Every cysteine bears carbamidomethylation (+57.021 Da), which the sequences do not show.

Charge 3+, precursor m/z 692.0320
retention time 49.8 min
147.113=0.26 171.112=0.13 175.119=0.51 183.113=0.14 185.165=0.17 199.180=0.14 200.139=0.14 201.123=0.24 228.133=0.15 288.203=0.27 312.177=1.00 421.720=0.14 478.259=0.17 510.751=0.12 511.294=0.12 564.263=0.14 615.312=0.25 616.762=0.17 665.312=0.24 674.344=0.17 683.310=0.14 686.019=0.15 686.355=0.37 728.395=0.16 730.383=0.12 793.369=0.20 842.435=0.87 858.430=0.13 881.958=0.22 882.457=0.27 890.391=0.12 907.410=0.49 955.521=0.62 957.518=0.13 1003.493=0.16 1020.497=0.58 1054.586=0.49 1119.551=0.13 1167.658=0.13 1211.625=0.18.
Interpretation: TRLEDLNLVLNQTHDHR, 0.99
Elemental formula: C87H144N30O29 | Monoisotopic mass: 2073.0715 Da | Matched intensity: 75% | Backbone bonds with an ion: 11 of 16 | Protein match: V-type proton ATPase subunit a (100121052, A0A7M7G590)
Matched peaks:
| m/z | ion |
|---|---|
| 175.119 | y1 |
| 200.139 | internal LN-CO |
| 228.133 | internal LN |
| 312.177 | y2 |
| 421.720 | b7++ |
| 478.259 | b8++ |
| 510.751 | y8++ |
| 564.263 | y4 |
| 615.312 | b5 |
| 665.312 | y5 |
| 686.019 | precursor-H2O+++ |
| 686.355 | precursor-NH3+++ |
| 728.395 | b6 |
| 730.383 | y12++ |
| 793.369 | y6 |
| 842.435 | b7 |
| 881.958 | b15++ |
| 882.457 | b15++ 13C |
| 890.391 | y7-NH3 |
| 907.410 | y7 |
| 955.521 | b8 |
| 1020.497 | y8 |
| 1054.586 | b9 |
| 1119.551 | y9 |
| 1167.658 | b10 |

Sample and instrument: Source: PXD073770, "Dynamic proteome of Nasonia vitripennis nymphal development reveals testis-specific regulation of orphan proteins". The sample was obtained from Nasonia vitripennis. Proteins were digested with trypsin. Spectra from Q Exactive HF.